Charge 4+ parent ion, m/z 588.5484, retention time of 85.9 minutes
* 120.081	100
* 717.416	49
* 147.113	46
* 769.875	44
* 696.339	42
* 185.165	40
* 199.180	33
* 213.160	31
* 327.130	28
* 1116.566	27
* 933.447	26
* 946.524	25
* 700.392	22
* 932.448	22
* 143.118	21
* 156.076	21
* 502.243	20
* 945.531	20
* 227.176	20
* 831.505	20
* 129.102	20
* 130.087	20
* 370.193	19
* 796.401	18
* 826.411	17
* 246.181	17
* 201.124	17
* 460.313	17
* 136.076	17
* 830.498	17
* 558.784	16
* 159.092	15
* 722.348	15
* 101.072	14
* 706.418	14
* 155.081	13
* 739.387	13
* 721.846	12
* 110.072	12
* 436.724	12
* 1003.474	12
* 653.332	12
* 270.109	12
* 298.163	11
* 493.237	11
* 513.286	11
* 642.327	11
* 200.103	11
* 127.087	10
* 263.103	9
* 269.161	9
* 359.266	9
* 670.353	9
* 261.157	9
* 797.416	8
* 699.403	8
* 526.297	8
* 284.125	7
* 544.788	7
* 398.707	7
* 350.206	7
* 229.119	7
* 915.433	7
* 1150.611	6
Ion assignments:
110.072	imm(H)
136.076	imm(Y)
156.076	y1
269.161	y2
270.109	internal-PGD
284.125	internal-GPE
327.130	internal-PGDG
370.193	y6²⁺
398.707	y7²⁺
436.724	b8²⁺
493.237	b9-H2O²⁺
502.243	b9²⁺
513.286	y4
558.784	b10²⁺
642.327	y5
721.846	b14²⁺
722.348	b14²⁺ M+1
739.387	y6
769.875	b15-NH3²⁺
796.401	y7
1003.474	b9
1116.566	b10
Proposed peptide: YGGRHTVTMIPGDGIGPELMLH
Est. probability: 90%
Runners-up: nothing close
Calculated monoisotopic mass: 2350.1562 Da
Mass error: +3.5 ppm
Matched intensity: 30%
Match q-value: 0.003
From protein: Isocitrate dehydrogenase [NAD] subunit gamma 1, mitochondrial (Idh3g, P70404)
Measured neutral mass: 2350.164 Da
Specificity: one end was not made by the enzyme
Order taken from the database: Y1-T8, P11-G14, L19-M20

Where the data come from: The biological material was derived from Mus musculus. Label-free total protein approach proteomics comparing young (1 month) and aged (22 month) mouse brains. Hippocampus, frontal cortex and cerebellum from five animals per age group were analysed to assess age-related changes in energy metabolism and neurotransmission proteins. Sample details: strain: C57BL/10J; extract: SDS lysate, MED FASP LysC and trypsin digest. Protease for the digest: trypsin. Spectra from Q Exactive HF, fragmentation method HCD.